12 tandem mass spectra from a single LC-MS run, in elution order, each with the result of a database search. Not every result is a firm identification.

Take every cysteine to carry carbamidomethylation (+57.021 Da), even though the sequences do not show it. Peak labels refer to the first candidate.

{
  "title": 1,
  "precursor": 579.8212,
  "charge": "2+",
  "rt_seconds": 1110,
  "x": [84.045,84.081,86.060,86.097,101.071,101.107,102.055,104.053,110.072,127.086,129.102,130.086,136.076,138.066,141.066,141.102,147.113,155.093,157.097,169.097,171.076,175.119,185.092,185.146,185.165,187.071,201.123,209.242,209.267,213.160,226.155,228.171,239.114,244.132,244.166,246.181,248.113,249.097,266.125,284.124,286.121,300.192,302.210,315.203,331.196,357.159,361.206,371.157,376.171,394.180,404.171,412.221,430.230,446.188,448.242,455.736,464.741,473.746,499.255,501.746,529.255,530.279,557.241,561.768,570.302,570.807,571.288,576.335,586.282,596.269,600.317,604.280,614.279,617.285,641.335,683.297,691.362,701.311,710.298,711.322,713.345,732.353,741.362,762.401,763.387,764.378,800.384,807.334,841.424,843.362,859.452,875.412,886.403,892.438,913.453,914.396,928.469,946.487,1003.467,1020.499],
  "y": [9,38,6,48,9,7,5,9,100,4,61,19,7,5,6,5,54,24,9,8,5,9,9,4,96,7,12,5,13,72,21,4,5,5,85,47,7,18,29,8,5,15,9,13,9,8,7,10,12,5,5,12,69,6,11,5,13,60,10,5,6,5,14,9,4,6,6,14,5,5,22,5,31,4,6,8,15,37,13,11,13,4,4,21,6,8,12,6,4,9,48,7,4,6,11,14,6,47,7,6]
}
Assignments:
- 84.081: imm. K-NH3
- 86.097: imm. L/I
- 101.107: imm. K
- 129.102: y1-H2O
- 130.086: y1-NH3
- 141.102: internal PA-CO
- 147.113: y1
- 157.097: internal SP-CO
- 169.097: internal PA
- 185.092: internal SP
- 185.165: a2
- 187.071: internal AD
- 201.123: internal LS
- 213.160: b2
- 228.171: y2-H2O
- 246.181: y2
- 284.124: internal PAD
- 300.192: b3
- 361.206: y3
- 371.157: internal SPAD
- 412.221: internal PADK
- 430.230: y8++
- 446.188: internal DKSN[+0.9840]
- 448.242: y4
- 464.741: y9-H2O++
- 473.746: y9++
- 499.255: internal PADKS
- 576.335: y5
- 614.279: internal PADKSN[+0.9840]
- 691.362: y6
- 762.401: y7
- 859.452: y8
- 928.469: y9-H2O
- 946.487: y9
Peptide call: VLSPADKSN[+0.9840]VK, 0.99

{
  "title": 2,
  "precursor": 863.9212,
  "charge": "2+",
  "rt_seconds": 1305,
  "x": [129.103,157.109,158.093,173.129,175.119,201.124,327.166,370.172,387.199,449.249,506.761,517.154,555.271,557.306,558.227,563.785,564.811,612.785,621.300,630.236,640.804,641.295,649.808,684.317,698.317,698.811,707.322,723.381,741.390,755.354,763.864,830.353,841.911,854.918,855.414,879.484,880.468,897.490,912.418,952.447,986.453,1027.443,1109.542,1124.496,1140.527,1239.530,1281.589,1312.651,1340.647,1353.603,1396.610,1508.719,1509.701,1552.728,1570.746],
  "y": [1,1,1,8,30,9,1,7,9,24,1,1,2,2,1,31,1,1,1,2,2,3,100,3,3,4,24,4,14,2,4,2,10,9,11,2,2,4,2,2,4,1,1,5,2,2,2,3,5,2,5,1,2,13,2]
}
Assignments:
- 157.109: y1-H2O
- 158.093: y1-NH3
- 173.129: a2
- 175.119: y1
- 201.124: b2
- 370.172: y3-NH3
- 387.199: y3
- 449.249: y8++
- 506.761: y9++
- 555.271: y10-NH3++
- 557.306: y5
- 563.785: y10++
- 612.785: y11-NH3++
- 621.300: y11++
- 640.804: y12-H2O++
- 641.295: y12-NH3++
- 649.808: y12++
- 698.317: y13-H2O++
- 698.811: y13-NH3++
- 707.322: y13++
- 723.381: y7-H2O
- 741.390: y7
- 755.354: y14-NH3++
- 763.864: y14++
- 830.353: b8
- 854.918: prec-H2O++
- 855.414: prec-NH3++
- 879.484: y8-H2O
- 880.468: y8-NH3
- 897.490: y8
- 986.453: b9
- 1109.542: y10-NH3
- 1281.589: y12-NH3
- 1312.651: a13
- 1340.647: b13
- 1396.610: y13-NH3
- 1508.719: y14-H2O
- 1509.701: y14-NH3
- 1552.728: b15
Peptide call: TVIDGDNDRPSGIPDR, 0.75

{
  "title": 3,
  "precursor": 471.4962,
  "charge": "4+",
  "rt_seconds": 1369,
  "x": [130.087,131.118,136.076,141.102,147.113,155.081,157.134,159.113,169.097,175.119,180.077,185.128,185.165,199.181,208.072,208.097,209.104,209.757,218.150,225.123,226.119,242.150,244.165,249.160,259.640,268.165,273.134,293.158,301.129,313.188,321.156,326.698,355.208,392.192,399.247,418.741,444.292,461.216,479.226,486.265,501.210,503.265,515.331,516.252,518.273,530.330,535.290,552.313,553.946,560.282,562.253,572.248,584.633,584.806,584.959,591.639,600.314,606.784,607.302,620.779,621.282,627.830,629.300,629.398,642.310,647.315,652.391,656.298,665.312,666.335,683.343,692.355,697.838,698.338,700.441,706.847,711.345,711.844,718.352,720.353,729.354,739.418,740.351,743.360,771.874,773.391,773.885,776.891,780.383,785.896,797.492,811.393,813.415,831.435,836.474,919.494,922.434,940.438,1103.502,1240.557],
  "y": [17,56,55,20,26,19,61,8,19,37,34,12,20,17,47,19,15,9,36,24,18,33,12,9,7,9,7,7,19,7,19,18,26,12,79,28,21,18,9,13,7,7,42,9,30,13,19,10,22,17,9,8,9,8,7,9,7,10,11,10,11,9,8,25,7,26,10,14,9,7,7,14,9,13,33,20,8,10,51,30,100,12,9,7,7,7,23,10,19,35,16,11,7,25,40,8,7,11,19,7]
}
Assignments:
- 130.087: y1-NH3
- 136.076: imm. Y
- 147.113: y1
- 218.150: y2
- 225.123: b2-NH3
- 242.150: b2
- 259.640: y4++
- 313.188: b3
- 355.208: y3
- 501.210: internal AEYH
- 518.273: y4
- 629.300: y5-H2O
- 647.315: y5
- 656.298: y13-H2O++
- 665.312: y13++
- 718.352: y6
- 720.353: y14-H2O++
- 729.354: y14++
- 776.891: y15-H2O++
- 785.896: y15++
- 831.435: y7
Peptide call: LQALKED[-18.0106]GGASLAEYHAK, 0.50 or LQALKEDGGAS[-18.0106]LAEYHAK, 0.30 or LQALKE[-18.0106]DGGASLAEYHAK, 0.10
These differ only in where the modification sits.

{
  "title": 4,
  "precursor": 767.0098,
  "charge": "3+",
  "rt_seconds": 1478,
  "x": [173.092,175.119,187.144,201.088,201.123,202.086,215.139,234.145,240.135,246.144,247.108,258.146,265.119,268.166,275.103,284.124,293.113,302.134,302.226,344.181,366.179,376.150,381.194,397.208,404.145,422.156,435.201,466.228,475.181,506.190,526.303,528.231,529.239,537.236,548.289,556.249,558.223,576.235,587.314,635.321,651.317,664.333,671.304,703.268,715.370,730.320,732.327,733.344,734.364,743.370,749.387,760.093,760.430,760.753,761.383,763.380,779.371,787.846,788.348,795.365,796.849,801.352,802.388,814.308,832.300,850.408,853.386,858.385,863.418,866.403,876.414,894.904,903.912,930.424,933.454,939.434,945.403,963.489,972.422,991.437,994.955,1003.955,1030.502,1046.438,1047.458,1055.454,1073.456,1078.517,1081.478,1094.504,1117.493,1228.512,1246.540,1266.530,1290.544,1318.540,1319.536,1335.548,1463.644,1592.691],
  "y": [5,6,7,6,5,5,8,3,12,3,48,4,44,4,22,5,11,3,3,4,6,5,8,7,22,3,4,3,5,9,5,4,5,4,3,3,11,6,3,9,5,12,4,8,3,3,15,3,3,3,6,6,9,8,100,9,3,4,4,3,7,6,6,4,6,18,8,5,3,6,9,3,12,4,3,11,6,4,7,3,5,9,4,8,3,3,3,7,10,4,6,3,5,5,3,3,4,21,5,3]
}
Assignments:
- 175.119: y1
- 201.123: a2
- 366.179: b3
- 435.201: y3
- 528.231: b10-H2O++
- 529.239: b4
- 537.236: b10++
- 548.289: y4
- 635.321: y5
- 730.320: b6
- 763.380: y6
- 801.352: b7
- 850.408: y7
- 858.385: b8
- 963.489: y8
- 972.422: b9
- 1055.454: b10-H2O
- 1073.456: b10
- 1078.517: y9
- 1335.548: b12
Peptide call: VEHYSNAGNTM[+15.9949]DLSQSIMER with an M+1 precursor, 0.99

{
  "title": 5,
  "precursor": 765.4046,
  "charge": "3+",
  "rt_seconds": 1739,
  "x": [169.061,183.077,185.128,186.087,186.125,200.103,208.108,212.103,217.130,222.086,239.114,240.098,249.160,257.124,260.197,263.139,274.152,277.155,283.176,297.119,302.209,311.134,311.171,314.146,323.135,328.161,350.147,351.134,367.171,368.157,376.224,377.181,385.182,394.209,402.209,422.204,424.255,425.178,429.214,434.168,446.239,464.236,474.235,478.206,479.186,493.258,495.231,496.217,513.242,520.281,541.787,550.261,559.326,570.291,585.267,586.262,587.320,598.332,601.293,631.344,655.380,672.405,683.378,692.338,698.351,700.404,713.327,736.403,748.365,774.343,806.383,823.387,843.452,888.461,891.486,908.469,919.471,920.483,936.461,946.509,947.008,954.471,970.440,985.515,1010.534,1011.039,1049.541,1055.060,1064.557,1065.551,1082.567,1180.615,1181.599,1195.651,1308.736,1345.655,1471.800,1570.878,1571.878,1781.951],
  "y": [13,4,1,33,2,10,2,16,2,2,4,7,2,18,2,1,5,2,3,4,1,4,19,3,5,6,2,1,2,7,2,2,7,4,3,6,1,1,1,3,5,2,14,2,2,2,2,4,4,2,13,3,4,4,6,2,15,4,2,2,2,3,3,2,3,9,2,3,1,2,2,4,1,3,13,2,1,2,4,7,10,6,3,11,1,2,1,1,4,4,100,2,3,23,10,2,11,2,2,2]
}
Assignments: no assignments
Peptide call: unknown

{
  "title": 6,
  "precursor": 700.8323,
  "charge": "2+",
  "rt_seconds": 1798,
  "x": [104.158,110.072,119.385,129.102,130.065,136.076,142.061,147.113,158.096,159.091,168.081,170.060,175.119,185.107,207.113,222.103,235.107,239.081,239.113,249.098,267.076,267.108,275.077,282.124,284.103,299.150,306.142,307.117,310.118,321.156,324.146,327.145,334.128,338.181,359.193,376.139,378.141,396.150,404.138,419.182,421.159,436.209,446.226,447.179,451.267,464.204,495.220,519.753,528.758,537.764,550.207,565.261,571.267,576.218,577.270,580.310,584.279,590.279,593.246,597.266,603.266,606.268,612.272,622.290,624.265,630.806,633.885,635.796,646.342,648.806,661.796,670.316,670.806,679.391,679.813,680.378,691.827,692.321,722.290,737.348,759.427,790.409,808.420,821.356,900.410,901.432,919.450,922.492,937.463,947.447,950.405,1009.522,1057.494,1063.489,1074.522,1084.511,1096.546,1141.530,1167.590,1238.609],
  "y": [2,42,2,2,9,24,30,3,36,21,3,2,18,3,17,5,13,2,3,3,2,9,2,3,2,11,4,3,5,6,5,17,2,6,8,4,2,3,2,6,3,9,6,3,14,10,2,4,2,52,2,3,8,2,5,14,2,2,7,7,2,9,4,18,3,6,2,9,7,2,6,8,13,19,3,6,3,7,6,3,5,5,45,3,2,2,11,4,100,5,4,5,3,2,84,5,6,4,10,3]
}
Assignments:
- 110.072: imm. H
- 136.076: imm. Y
- 159.091: imm. W
- 175.119: y1
- 239.113: internal HE-CO
- 249.098: internal HE-H2O
- 267.108: internal HE
- 299.150: a2
- 310.118: b2-NH3
- 321.156: y2-NH3
- 324.146: internal WH
- 327.145: b2
- 338.181: y2
- 378.141: internal HEE-H2O
- 396.150: internal HEE
- 436.209: a3
- 447.179: b3-NH3
- 451.267: y3
- 464.204: b3
- 495.220: internal HEEV
- 528.758: y8-H2O++
- 537.764: y8++
- 576.218: b4-NH3
- 580.310: y4
- 593.246: b4
- 622.290: y9-NH3++
- 630.806: y9++
- 691.827: prec-H2O++
- 692.321: prec-NH3++
- 722.290: b5
- 790.409: y6-H2O
- 808.420: y6
- 821.356: b6
- 919.450: y7-H2O
- 937.463: y7
- 950.405: b7
- 1057.494: y8-NH3
- 1063.489: b8
- 1074.522: y8
Peptide call: [+26.0157]-NWHEEVELYR, 0.75

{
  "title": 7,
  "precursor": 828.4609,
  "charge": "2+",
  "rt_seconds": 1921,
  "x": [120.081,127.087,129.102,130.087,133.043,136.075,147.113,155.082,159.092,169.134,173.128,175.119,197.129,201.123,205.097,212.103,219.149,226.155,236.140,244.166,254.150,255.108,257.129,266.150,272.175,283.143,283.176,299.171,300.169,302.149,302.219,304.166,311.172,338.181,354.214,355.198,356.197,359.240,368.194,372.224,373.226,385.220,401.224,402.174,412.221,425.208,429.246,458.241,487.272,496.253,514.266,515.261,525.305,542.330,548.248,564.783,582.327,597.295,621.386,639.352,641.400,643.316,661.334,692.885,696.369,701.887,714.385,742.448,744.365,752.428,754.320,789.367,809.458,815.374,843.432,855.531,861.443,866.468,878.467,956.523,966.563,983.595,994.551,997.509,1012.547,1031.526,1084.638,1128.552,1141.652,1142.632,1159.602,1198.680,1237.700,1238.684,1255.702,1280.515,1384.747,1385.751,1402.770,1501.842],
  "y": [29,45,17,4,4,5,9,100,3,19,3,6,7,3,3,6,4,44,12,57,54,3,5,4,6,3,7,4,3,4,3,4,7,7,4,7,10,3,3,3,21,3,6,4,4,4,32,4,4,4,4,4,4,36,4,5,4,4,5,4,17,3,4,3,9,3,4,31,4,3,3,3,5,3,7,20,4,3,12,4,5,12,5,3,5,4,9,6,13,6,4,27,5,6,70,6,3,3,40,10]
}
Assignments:
- 120.081: imm. F
- 129.102: y1-H2O
- 130.087: y1-NH3
- 147.113: y1
- 201.123: y2-NH3
- 226.155: a2
- 236.140: b2-H2O
- 254.150: b2
- 373.226: a3
- 458.241: b4
- 542.330: y10++
- 692.885: y13-H2O++
- 701.887: y13++
- 1198.680: y11
- 1237.700: y12-H2O
- 1238.684: y12-NH3
- 1255.702: y12
- 1384.747: y13-H2O
- 1385.751: y13-NH3
- 1402.770: y13
Peptide call: [+26.0157]-LNFGDDIPSALRIAK, 0.30

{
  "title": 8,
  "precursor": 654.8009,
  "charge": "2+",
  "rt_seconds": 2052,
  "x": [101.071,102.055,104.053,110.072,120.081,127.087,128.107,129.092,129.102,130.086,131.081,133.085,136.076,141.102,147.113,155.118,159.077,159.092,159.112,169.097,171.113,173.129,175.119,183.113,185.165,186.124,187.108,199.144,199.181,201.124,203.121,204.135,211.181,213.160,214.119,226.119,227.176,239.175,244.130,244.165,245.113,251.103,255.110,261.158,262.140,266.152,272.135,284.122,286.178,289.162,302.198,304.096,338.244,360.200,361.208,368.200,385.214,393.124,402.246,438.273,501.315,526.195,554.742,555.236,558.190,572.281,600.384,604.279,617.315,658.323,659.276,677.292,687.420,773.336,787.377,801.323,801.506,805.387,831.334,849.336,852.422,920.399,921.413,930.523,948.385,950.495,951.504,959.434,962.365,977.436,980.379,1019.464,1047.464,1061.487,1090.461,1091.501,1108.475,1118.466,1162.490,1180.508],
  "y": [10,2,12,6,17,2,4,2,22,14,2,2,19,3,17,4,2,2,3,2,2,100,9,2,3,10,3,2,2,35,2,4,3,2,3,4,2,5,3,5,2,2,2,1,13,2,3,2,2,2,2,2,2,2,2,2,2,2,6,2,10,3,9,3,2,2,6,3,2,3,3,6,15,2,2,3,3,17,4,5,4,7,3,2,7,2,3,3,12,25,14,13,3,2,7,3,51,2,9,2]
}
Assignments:
- 104.053: imm. M
- 120.081: imm. F
- 129.102: y1-H2O
- 130.086: y1-NH3
- 147.113: y1
- 173.129: a2
- 183.113: b2-H2O
- 201.124: b2
- 244.130: y2-H2O
- 245.113: y2-NH3
- 262.140: y2
- 361.208: y3
- 526.195: b5
- 554.742: y10++
- 604.279: y11++
- 801.323: b8
- 920.399: a9
- 948.385: b9
- 959.434: y9-H2O
- 977.436: y9
- 1019.464: a10
- 1047.464: b10
- 1090.461: y10-H2O
- 1108.475: y10
- 1162.490: b11
Peptide call: TVMGDFGAFVDK with a sodium ion in place of a proton (+21.982 Da); the site is not settled, 0.90

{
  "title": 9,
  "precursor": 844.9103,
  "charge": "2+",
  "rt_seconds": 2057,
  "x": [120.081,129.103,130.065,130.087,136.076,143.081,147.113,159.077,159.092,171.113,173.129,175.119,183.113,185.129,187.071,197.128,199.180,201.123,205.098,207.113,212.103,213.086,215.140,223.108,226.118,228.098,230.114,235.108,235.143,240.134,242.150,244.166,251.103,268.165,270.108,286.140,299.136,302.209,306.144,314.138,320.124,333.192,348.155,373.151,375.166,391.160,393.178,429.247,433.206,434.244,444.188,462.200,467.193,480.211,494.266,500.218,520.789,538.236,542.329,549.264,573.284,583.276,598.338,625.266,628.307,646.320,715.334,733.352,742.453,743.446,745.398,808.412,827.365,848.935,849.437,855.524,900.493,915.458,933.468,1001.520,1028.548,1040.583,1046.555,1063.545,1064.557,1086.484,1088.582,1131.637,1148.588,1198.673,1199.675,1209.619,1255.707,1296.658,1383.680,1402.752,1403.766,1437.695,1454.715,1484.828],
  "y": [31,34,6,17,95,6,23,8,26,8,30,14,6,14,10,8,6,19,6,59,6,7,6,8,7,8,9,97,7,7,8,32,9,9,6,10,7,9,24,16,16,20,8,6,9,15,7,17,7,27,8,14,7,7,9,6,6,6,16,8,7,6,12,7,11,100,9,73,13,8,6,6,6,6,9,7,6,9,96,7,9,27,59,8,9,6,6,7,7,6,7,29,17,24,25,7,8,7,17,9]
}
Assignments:
- 129.103: y1-H2O
- 130.087: y1-NH3
- 136.076: imm. Y
- 143.081: internal AA
- 147.113: y1
- 159.077: internal AS
- 159.092: imm. W
- 173.129: internal LS-CO
- 183.113: internal LS-H2O
- 201.123: internal LS
- 207.113: a2
- 212.103: internal AAS-H2O
- 213.086: internal PD
- 223.108: internal SY-CO
- 230.114: internal AAS
- 235.108: b2
- 251.103: internal SY
- 306.144: b3
- 314.138: internal PDT
- 333.192: y2
- 375.166: b4-H2O
- 393.178: b4
- 434.244: y3
- 462.200: b5-H2O
- 480.211: b5
- 500.218: internal PDTW
- 549.264: y4
- 625.266: b6-H2O
- 628.307: y5-H2O
- 646.320: y5
- 715.334: y6-H2O
- 733.352: y6
- 915.458: y8-H2O
- 933.468: y8
- 1028.548: y9-H2O
- 1046.555: y9
- 1209.619: y10
- 1296.658: y11
- 1383.680: y12
- 1437.695: y13-NH3
- 1454.715: y13
Peptide call: YAASSYLSLSPDTWK, 0.75

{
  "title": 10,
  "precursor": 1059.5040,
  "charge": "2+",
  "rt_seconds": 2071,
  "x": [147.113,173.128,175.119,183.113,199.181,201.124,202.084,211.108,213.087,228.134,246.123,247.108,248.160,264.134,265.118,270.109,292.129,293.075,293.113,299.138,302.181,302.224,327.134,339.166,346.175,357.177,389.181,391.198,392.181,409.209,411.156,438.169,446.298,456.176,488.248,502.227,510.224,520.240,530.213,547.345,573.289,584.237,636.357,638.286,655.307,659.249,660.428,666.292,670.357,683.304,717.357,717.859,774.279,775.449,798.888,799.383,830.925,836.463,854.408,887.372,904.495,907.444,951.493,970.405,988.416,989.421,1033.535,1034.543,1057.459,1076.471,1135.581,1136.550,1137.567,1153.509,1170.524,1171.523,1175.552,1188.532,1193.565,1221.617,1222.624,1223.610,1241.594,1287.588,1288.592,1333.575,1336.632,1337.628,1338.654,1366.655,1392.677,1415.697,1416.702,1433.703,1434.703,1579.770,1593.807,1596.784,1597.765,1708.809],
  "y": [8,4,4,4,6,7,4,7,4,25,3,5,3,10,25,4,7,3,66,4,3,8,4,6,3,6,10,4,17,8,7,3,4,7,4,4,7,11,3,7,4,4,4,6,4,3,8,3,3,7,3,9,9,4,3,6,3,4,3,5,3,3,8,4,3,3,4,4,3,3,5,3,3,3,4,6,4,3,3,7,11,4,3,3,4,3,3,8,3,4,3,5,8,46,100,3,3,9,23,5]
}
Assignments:
- 147.113: y1
- 265.118: a2
- 293.113: b2
- 339.166: internal EVQ-H2O
- 357.177: internal EVQ
- 389.181: internal QYP
- 391.198: internal VQY
- 392.181: b3
- 446.298: y4
- 488.248: internal VQYP
- 502.227: b4-H2O
- 520.240: b4
- 547.345: y5
- 655.307: a5
- 659.249: internal PDSTEE
- 660.428: y6
- 683.304: b5
- 717.357: y13++
- 717.859: y13++ 13C
- 775.449: y7
- 798.888: y14++
- 799.383: y14++ 13C
- 854.408: y15-NH3++
- 904.495: y8
- 1033.535: y9
- 1034.543: y9 13C
- 1221.617: y11
- 1222.624: y11 13C
- 1336.632: y12
- 1337.628: y12 13C
- 1415.697: y13-H2O
- 1416.702: y13-H2O 13C
- 1433.703: y13
- 1434.703: y13 13C
- 1596.784: y14
Peptide call: YEVQYPDSTEEDLTSLVK with an M+2 precursor, 0.99

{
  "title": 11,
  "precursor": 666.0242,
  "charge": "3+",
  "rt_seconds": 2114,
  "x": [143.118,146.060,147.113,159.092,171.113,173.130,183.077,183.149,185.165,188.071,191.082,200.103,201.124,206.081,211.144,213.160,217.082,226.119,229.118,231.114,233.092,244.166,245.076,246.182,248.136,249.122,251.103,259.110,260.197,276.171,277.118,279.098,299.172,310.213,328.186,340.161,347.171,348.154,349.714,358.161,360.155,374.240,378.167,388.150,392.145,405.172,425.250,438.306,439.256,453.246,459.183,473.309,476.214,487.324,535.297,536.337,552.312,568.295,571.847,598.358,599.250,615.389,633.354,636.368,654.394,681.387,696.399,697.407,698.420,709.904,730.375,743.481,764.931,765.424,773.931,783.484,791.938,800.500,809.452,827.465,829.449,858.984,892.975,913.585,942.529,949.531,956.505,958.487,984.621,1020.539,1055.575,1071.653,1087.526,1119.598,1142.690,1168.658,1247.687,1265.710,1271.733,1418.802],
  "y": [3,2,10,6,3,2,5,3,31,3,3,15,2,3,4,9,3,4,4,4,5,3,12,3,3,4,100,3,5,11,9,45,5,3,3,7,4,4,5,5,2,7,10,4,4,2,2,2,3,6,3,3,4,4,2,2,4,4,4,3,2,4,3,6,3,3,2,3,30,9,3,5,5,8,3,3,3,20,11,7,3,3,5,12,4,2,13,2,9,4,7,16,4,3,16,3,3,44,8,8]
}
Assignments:
- 143.118: internal VA-CO
- 147.113: y1
- 171.113: internal VA
- 200.103: internal AQ
- 244.166: y4++
- 249.122: internal FE-CO
- 251.103: a2
- 259.110: internal FE-H2O
- 260.197: y2
- 277.118: internal FE
- 279.098: b2
- 299.172: internal VAQ
- 347.171: internal AQF
- 348.154: internal FEA
- 360.155: b3-H2O
- 374.240: y3
- 378.167: b3
- 476.214: internal AQFE
- 487.324: y4
- 571.847: y11++
- 598.358: y5-NH3
- 615.389: y5
- 636.368: y12++
- 709.904: y13++
- 743.481: y6
- 764.931: y14-H2O++
- 765.424: y14-NH3++
- 773.931: y14++
- 800.500: y7
- 809.452: y15++
- 858.984: y16++
- 913.585: y8
- 984.621: y9
- 1071.653: y10
- 1142.690: y11
- 1271.733: y12
- 1418.802: y13
Peptide call: DYVAQFEASALGKQLNLK with an M+1 precursor, 0.99

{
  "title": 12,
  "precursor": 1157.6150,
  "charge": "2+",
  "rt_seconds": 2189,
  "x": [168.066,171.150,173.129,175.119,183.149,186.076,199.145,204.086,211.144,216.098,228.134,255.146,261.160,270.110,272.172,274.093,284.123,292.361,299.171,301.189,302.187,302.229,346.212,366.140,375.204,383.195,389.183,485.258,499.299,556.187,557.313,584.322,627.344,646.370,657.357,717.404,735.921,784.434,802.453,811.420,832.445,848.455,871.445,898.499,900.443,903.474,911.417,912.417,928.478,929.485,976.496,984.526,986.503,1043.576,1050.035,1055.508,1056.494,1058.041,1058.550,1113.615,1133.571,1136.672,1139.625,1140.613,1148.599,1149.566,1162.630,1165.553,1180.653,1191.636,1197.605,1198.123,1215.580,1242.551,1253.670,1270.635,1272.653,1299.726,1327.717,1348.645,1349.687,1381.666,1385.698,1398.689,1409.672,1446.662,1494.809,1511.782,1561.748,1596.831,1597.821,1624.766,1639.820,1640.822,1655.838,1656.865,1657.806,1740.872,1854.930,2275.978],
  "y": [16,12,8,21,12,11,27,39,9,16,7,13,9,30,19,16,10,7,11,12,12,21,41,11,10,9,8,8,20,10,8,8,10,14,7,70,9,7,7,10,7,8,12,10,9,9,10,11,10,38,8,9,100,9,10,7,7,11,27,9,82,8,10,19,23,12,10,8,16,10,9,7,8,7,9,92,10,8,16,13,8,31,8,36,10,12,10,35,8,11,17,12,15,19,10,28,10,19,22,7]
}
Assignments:
- 171.150: a2
- 175.119: y1
- 183.149: internal LP-CO
- 199.145: b2
- 211.144: internal LP
- 216.098: internal NT
- 228.134: internal LN
- 255.146: y2-NH3
- 261.160: internal FL
- 270.110: internal GPD
- 272.172: y2
- 284.123: internal PDA
- 346.212: b3
- 375.204: internal FLN
- 499.299: y5
- 646.370: y6
- 657.357: b6-NH3
- 717.404: y7
- 784.434: b7-H2O
- 802.453: b7
- 811.420: y15-H2O++
- 832.445: y8
- 898.499: b8-NH3
- 929.485: y9
- 984.526: y18++
- 986.503: y10
- 1043.576: b9
- 1058.041: y19++
- 1058.550: y19++ 13C
- 1133.571: y11
- 1148.599: prec-NH3++
- 1162.630: b10-H2O
- 1180.653: b10
- 1270.635: y12
- 1299.726: a11
- 1327.717: b11
- 1381.666: y13-NH3
- 1398.689: y13
- 1511.782: y14
- 1596.831: b14
- 1597.821: b14 13C
- 1639.820: y15
- 1640.822: y15 13C
- 1740.872: y16
- 1854.930: y17
Peptide call: VVFLNTQLQHFGPDAFGGLPR with an M+1 precursor, 0.99

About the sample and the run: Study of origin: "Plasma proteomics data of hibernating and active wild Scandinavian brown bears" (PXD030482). The sample material stems from Ursus arctos arctos. Sample conditions: material: blood plasma (EDTA); extract: 50K MWCO filter permeate. Digested with trypsin. Recorded with HCD fragmentation (instrument: Q Exactive HF).